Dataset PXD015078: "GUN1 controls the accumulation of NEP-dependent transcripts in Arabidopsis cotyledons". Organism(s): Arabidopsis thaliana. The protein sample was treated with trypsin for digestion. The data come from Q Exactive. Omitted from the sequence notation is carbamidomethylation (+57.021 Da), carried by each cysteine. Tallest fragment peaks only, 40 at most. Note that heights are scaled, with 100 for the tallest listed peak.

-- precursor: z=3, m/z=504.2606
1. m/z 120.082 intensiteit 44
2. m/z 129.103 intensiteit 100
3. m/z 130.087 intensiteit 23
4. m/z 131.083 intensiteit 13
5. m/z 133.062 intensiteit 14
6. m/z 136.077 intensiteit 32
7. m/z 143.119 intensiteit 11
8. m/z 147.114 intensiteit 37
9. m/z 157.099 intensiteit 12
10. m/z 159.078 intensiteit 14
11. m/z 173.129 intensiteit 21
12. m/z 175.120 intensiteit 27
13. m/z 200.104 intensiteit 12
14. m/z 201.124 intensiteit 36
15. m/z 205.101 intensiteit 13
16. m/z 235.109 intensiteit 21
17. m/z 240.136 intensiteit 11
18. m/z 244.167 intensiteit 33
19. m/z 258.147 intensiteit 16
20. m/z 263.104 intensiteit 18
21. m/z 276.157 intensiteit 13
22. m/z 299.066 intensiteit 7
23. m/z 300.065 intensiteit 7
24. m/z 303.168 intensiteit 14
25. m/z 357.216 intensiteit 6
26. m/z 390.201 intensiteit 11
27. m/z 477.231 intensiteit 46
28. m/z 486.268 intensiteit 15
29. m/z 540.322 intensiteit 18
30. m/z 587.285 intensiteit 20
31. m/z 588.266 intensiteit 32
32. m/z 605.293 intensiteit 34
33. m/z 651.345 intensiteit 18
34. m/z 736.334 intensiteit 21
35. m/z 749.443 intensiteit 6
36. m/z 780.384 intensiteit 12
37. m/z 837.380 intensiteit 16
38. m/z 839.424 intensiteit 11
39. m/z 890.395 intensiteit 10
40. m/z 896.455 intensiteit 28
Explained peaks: 147.11 y1+ +K | 276.16 y2+ +E | 390.20 y3+ +N | 477.23 y4+ +S | 605.29 y5+ +Q | 736.33 y6+ +M | 837.38 y7+ +T | 357.22 b3+ +LKD | 129.10 y1-H2O+ | 130.09 y1-NH3+ | 258.15 y2-H2O+ | 587.29 y5-H2O+ | 588.27 y5-NH3+ | 235.11 DF-CO internal | 263.10 DF internal | 120.08 F immonium
Peptide: LKDFVATMQSNEK (confident)
Mods: none | Calculated mass: 1509.7497 Da | Precursor mass error: +6.8 ppm | Explained intensity: 54% | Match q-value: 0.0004 | Neutral mass: 1509.760 Da